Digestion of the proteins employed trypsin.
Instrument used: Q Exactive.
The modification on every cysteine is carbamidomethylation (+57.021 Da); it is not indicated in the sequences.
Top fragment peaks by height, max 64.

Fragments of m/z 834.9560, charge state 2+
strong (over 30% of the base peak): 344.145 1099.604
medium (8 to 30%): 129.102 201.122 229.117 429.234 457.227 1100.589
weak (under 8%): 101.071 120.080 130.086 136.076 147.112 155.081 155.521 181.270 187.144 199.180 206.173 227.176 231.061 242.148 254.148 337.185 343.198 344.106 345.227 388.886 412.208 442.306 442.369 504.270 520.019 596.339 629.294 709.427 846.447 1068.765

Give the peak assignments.
147.112 y(1)+
504.270 y(4)+
846.447 y(7)+
1099.604 y(10)+
229.117 b(2)+
344.145 b(3)+
457.227 b(4)+
129.102 y(1)-H2O+
130.086 y(1)-NH3+
201.122 a(2)+
429.234 a(4)+
155.081 int. PG
199.180 int. LI-CO
227.176 int. LI
231.061 int. DD
242.148 int. LQ
254.148 int. PGV
343.198 int. TLQ
596.339 int. PGVTLQ
101.071 immonium Q

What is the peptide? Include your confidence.
IDDLIPGVTLQLEDK
ID confidence: 99%

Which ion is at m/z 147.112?
The peak at m/z 147.112 is assigned to y(1)+, which represents the last residue (K), charge 1+.

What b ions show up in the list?
b2, b3 and b4.

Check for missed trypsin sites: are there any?
No missed sites.